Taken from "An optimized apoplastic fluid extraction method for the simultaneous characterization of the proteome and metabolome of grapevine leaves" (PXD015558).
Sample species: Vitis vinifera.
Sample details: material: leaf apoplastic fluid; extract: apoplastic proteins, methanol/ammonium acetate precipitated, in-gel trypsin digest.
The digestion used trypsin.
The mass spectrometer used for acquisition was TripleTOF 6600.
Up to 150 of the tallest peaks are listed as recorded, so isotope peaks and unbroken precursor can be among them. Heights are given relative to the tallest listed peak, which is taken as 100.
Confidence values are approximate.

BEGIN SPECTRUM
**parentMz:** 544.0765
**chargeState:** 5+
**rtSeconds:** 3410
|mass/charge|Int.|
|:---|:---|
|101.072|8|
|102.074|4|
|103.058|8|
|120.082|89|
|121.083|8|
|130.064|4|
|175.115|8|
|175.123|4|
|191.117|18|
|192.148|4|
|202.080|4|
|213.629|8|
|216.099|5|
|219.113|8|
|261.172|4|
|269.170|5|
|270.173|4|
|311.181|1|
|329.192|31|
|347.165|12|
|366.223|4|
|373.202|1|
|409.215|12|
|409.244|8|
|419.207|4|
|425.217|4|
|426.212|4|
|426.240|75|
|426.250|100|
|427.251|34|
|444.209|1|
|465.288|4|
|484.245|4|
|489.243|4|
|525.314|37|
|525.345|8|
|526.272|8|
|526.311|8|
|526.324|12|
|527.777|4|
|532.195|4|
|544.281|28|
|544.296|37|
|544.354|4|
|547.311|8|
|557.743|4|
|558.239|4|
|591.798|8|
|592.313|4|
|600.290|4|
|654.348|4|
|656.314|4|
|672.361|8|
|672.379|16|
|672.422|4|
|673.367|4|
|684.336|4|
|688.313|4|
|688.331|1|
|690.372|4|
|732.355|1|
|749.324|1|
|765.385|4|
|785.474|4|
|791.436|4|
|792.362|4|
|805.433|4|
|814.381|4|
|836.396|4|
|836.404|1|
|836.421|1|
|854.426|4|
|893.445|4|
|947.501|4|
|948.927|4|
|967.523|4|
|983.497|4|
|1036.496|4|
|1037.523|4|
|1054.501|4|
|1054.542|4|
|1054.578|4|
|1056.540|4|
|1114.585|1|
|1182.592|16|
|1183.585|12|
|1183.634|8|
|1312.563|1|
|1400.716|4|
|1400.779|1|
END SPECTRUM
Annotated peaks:
  175.115 y1
  329.192 y3
  426.250 y4
  213.629 y4++
  525.314 y5
  672.379 y6
  785.474 y7
  1114.585 y11
  219.113 b2
  347.165 b3
  489.243 b5
  854.426 b8
  967.523 b9
  484.245 b9++
  1054.542 b10
  527.777 b10++
  1182.592 b11
  591.798 b11++
  1400.716 b13
  311.181 y3-H2O
  409.215 y4-NH3
  983.497 y9-NH3
  836.396 b8-H2O
  419.207 b8-NH3++
  1036.496 b10-H2O
  1037.523 b10-NH3
  656.314 b12-H2O++
  893.445 b18-H2O++
  191.117 a2
  202.080 GGS internal
  216.099 SQ internal
  101.072 imm Q
  120.082 imm F
  121.083 imm F 13C
  427.251 y4 13C
  526.311 y5 13C
  1183.585 b11 13C
Proposed peptide: AFQAAIDHLSQFASDGGSQLFVPPGR
Estimated confidence: 99%
Theoretical neutral mass: 2715.3405 Da | Precursor mass error: +2.1 ppm | Explained intensity: 59% | Source protein: Polygalacturonase (VitviT2T_001699, A0ABY9BGC7) | Observed mass: 2715.346 Da